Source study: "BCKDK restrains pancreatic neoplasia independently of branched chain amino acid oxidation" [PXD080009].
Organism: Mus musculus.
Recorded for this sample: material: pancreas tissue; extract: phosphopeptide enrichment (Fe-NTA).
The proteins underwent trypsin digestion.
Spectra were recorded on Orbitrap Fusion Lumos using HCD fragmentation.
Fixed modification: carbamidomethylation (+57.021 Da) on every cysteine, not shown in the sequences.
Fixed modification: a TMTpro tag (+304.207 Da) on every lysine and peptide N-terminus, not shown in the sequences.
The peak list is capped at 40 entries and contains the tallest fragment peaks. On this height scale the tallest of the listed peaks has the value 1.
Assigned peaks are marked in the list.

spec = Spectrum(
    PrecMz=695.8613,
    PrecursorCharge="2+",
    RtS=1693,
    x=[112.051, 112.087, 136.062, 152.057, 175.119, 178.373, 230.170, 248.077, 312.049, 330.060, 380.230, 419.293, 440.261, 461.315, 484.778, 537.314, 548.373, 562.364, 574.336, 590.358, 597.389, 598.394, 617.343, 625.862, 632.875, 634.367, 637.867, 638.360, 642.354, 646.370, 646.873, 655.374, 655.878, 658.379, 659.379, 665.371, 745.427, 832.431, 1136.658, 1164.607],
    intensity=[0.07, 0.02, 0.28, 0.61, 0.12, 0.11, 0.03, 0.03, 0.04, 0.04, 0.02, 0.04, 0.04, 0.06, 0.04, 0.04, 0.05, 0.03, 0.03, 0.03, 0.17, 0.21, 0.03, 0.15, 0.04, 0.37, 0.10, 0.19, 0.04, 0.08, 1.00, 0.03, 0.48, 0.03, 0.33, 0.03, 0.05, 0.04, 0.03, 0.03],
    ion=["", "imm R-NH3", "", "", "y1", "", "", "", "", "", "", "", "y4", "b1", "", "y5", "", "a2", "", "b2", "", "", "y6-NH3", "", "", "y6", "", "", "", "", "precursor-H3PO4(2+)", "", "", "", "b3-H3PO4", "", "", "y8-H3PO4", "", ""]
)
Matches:
#1 RES(ph)PPPPAR - 0.99
PTMs: phosphorylation on S3 | Calculated mass: 1389.7091 Da | Mass error: -0.7 ppm | Intensity explained: 41% | Cleavages seen: 6 of 8 | Protein match: Serine/threonine-protein kinase PAK 4 (Pak4, Q8BTW9) | Residues: 102-110 | Organism: Mus musculus